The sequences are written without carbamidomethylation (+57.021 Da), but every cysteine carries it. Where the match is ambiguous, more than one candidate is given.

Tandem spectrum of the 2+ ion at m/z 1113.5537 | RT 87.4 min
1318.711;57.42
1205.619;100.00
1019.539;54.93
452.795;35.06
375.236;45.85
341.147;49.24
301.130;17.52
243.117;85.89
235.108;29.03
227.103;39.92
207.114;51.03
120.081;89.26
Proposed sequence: SFFPENWLWTVETVDLSR (prob. 90%)
Modified residues: none
Theoretical neutral mass: 2225.0793 Da
Error: +6.1 ppm
Matched intensity: 82%
Bonds covered: 5 of 17
Neutral mass: 2225.093 Da
Assigned peaks: y3 at 375.236, y9 at 1019.539, y10 at 1205.619, y11 at 1318.711, b2 at 235.108, a2 at 207.114, int(PE) at 227.103, int(NW) at 301.130, int(PEN) at 341.147, immonium F at 120.081

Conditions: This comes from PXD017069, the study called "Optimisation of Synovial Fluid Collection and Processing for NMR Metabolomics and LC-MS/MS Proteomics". The sample was obtained from Equus caballus. Hyaluronidase treatment, centrifugation and filtration; optional ProteoMiner enrichment; RapiGest, DTT/iodoacetamide, optional Lys-C then trypsin digestion; nanoLC C18 (30-90 min gradient) on Q Exactive HF, positive-mode data-dependent top-10 HCD. Sample details: material: synovial fluid; digestion: Lys-C then trypsin. Protease for the digest: trypsin.